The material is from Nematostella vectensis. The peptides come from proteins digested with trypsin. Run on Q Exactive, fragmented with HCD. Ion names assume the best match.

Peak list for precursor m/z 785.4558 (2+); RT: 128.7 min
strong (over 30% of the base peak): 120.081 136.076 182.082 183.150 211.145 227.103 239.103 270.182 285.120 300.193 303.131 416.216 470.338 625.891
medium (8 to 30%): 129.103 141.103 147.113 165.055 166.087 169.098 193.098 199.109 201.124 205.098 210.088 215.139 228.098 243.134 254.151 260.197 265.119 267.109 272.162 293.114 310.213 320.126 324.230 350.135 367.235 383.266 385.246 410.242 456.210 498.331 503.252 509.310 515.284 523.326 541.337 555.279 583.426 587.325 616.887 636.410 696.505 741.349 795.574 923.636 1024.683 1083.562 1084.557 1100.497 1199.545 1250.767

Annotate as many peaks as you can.
147.113 (y1), 260.197 (y2), 470.338 (y4), 583.426 (y5), 696.505 (y6), 795.574 (y7), 923.636 (y8), 1024.683 (y9), 1250.767 (y11), 625.891 (y11++), 205.098 (b2), 320.126 (b3), 129.103 (y1-H2O), 616.887 (y11-H2O++), 324.230 (int LLP), 456.210 (int PETQ), 555.279 (int PETQV), 120.081 (immonium F)

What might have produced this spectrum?
FGDPETQVLLPLLK
Confidence: secure

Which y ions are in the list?
y1, y2, y4, y5, y6, y7, y8, y9 and y11.

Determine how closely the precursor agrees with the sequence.
The error is +10.0 ppm relative to the theoretical m/z of 785.4480.